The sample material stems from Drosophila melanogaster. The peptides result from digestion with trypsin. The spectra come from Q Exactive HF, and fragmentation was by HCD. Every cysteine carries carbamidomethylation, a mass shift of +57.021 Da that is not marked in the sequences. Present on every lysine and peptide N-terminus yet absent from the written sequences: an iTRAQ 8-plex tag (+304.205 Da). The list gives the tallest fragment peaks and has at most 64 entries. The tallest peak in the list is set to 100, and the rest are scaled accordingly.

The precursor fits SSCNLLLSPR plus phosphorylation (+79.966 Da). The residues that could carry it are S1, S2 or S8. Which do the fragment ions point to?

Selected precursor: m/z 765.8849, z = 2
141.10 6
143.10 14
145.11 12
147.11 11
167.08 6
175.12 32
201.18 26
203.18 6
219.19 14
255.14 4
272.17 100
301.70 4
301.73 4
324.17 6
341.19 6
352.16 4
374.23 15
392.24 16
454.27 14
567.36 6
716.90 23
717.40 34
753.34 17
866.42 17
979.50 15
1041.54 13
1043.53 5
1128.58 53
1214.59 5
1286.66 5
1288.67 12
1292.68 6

Localization to S8 is in line with b4 at 753.34, b5 at 866.42 and b6 at 979.50; localization to S2 is not. Fits S8, not S1: b1 at 392.24, b4 at 753.34 and b5 at 866.42. SSCNLLLS[+79.9663]PR, modified at S8.

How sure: 99%
Ion assignments: y1 175.12 | y2 272.17 | b1 392.24 | b4 753.34 | b5 866.42 | b6 979.50 | y2-NH3 255.14 | y3-H3PO4 341.19 | y4-H3PO4 454.27 | y5-H3PO4 567.36 | y5-H2O^2 324.17 | y9-H3PO4 1041.54 | parent-H3PO4^2 716.90 | parent-H3PO4^2 isotope 717.40